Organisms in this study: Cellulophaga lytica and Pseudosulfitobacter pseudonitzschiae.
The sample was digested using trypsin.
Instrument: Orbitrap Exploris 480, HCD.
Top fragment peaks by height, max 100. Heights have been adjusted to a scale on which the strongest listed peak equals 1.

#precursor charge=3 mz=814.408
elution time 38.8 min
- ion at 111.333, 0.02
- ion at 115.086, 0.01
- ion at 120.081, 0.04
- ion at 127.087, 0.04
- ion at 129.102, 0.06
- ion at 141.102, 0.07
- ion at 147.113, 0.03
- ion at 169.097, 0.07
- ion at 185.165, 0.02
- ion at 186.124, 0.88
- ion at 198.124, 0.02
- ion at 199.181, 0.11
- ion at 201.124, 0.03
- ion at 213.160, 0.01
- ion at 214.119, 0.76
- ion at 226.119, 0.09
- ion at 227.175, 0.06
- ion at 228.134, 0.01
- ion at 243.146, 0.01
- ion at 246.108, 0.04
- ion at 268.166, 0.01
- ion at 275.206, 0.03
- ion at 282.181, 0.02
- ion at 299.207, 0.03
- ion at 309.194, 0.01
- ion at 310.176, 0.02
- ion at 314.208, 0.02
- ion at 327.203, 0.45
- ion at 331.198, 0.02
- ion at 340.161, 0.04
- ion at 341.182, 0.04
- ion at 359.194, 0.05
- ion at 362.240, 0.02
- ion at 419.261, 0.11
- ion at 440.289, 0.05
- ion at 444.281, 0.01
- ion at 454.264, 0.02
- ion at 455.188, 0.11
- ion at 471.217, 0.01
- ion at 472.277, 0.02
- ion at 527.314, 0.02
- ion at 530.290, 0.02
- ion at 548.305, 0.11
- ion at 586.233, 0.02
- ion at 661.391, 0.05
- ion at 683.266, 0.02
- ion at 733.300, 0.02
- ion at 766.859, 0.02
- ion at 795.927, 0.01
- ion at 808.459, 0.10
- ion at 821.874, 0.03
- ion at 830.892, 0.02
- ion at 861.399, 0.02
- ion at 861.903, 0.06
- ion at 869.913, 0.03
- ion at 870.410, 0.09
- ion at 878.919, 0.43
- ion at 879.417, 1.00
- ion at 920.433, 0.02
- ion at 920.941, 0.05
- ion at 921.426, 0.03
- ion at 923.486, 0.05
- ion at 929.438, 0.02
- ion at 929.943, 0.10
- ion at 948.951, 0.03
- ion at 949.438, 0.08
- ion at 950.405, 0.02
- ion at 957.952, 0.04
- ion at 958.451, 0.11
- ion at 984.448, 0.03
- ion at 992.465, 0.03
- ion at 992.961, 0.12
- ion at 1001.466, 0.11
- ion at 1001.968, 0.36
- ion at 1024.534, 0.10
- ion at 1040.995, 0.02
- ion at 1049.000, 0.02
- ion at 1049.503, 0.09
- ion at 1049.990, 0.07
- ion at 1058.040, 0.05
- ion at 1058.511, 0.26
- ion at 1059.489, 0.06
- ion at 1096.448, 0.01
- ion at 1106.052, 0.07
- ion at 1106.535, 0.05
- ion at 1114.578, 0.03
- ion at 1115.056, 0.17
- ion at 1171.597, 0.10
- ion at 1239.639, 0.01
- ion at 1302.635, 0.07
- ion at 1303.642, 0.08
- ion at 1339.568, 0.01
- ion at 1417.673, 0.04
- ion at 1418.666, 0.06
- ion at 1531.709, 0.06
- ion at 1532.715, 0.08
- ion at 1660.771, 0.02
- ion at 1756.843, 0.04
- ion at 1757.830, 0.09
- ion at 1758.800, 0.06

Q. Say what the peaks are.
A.
147.113: y(1)
275.206: y(2)
362.240: y(3)
419.261: y(4)
548.305: y(5)
661.391: y(6)
331.198: y(6)^2
808.459: y(7)
923.486: y(8)
1171.597: y(10)
1302.635: y(11)
1531.709: y(13)
1756.843: y(15)
878.919: y(15)^2
929.438: y(16)^2
957.952: y(17)^2
1001.466: y(18)^2
214.119: b(2)
327.203: b(3)
440.289: b(4)
527.314: b(5)
1024.534: b(10)
1417.673: b(13)
129.102: y(1)-H2O
530.290: y(5)-H2O
821.874: y(14)-NH3^2
869.913: y(15)-H2O^2
870.410: y(15)-NH3^2
920.433: y(16)-H2O^2
948.951: y(17)-H2O^2
949.438: y(17)-NH3^2
992.465: y(18)-H2O^2
992.961: y(18)-NH3^2
1049.000: y(19)-H2O^2
1049.503: y(19)-NH3^2
309.194: b(3)-H2O
310.176: b(3)-NH3
186.124: a(2)
299.207: a(3)
185.165: internal VI-CO
198.124: internal PQ-CO
199.181: internal II-CO
201.124: internal IS
213.160: internal VI
226.119: internal PQ
227.175: internal II
246.108: internal SGT
314.208: internal IIS
340.161: internal PQN
359.194: internal ISGT
455.188: internal PQND
586.233: internal PQNDM
733.300: internal PQNDMF
120.081: imm F
1303.642: y(11)+i
1418.666: b(13)+i
1532.715: y(13)+i

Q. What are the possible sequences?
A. NVIISGTPQNDMFTDFIEGSKK
Confidence in the match: 99%

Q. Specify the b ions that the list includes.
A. b2, b3, b4, b5, b10 and b13.

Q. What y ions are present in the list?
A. y1, y2, y3, y4, y5, y6, y7, y8, y10, y11, y13, y15, y16, y17 and y18.

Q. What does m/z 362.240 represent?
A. Identity of m/z 362.240: y(3) - the last 3 residues (SKK), charge 1+.